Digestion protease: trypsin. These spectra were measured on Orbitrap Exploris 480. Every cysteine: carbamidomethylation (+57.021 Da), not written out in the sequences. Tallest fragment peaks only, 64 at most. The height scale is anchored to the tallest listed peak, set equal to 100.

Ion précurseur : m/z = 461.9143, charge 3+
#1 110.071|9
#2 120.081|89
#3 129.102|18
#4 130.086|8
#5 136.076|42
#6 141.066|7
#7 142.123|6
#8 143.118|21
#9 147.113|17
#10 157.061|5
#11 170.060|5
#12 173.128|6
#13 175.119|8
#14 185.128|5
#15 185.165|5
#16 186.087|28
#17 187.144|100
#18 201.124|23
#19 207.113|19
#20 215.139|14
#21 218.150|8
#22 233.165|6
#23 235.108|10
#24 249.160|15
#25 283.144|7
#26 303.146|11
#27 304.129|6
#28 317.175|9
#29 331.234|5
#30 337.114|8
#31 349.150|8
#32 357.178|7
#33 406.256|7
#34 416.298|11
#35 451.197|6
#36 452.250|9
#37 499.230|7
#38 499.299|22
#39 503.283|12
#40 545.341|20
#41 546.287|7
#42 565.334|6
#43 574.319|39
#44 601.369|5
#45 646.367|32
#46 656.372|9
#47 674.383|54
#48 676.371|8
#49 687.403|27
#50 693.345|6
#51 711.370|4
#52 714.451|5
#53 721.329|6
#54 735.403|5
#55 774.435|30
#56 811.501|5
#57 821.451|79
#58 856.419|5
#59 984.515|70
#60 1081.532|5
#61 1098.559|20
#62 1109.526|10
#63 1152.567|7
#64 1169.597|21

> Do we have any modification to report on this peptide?
None.

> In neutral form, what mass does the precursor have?
Taking the proton mass 1.00728 off the m/z and then multiplying by 3 gives 1382.721 Da.

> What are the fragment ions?
a2 at 187.14; immonium F at 120.08; y6 at 821.45; y7 at 984.52; y5 at 674.38; immonium Y at 136.08; AN internal at 186.09; y9 at 1169.60; y4 at 545.34; y8 at 1098.56; y1-H2O at 129.10; y1 at 147.11; b2 at 215.14; y3 at 416.30; y5-H2O at 656.37; ANY internal at 349.15; y1-NH3 at 130.09; y9-NH3 at 1152.57; IA internal at 185.13

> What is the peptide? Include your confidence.
TIANYFEELRK, probability 99%

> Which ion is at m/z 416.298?
m/z 416.298 corresponds to y3, i.e. the last 3 residues (LRK), charge 1+.

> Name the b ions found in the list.
b2.